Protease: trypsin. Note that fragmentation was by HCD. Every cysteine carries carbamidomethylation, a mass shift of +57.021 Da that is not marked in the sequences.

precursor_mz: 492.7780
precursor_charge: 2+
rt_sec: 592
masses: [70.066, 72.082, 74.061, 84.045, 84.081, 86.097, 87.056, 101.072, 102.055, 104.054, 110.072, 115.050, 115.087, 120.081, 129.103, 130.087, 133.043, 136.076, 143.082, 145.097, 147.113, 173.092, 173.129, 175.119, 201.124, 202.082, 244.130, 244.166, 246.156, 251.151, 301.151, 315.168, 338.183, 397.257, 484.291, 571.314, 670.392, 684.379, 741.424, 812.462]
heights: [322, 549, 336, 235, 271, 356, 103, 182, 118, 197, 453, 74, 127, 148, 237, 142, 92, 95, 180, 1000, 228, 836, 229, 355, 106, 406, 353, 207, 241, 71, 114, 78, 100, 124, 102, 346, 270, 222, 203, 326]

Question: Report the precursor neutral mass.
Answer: M = (m/z − 1.00728) × 2 = 983.541 Da.

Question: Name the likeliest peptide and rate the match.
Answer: TAAAVSSHLK
Confidence: 0.99

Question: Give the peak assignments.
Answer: 72.082 immonium V | 74.061 a1 | 84.081 immonium K-NH3 | 86.097 immonium L/I | 110.072 immonium H | 115.087 int. AA-CO | 129.103 y1-H2O | 130.087 y1-NH3 | 143.082 int. AA | 145.097 a2 | 147.113 y1 | 173.092 b2 | 244.130 b3 | 251.151 int. HL | 315.168 b4 | 338.183 int. SHL | 397.257 y3 | 484.291 y4 | 571.314 y5 | 670.392 y6 | 741.424 y7 | 812.462 y8

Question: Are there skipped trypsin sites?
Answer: There are none.

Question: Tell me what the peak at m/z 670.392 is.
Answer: m/z 670.392 is labelled y6, which refers to the last 6 residues (VSSHLK), charge 1+.

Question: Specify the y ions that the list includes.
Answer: y1, y3, y4, y5, y6, y7 and y8.

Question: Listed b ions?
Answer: b2, b3 and b4.